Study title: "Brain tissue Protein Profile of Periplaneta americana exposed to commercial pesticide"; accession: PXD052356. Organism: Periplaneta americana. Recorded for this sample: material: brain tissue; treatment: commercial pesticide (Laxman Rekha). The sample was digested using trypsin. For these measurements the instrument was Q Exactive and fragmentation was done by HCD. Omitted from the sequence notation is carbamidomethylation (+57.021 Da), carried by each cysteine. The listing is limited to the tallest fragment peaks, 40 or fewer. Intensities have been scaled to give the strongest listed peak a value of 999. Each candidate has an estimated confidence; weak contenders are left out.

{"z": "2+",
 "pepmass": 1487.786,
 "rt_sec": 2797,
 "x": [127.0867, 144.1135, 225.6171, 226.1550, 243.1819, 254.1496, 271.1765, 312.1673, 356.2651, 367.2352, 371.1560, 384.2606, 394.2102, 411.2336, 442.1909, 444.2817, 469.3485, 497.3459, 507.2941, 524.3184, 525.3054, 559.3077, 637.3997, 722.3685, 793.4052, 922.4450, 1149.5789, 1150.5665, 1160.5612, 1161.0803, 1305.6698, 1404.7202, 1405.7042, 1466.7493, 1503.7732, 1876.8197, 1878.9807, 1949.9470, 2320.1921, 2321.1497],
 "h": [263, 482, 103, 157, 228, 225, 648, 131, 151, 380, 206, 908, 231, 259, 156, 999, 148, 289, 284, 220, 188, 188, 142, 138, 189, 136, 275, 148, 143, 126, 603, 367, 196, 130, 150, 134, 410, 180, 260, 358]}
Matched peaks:
444.28	y4
559.31	y5 +D
722.37	y6 +Y
793.41	y7 +A
922.45	y8 +E
1149.58	y10 +NL
1305.67	y12 +GV
1404.72	y13 +V
1878.98	y17
2320.19	y22
1160.56	y22++
271.18	b2 +K(carb)V
384.26	b3 +I
497.35	b4 +I
254.15	b2-NH3
367.24	b3-NH3
637.40	b6-H2O
1405.70	b27-H2O++
144.11	a1
243.18	a2
356.27	a3
469.35	a4
371.16	int. PSAD
442.19	int. PSADA
Sequence: K(carb)VIISAPSADAPMFVVGVNLEAYDPSLK - possible
Neutral mass: 2973.557 Da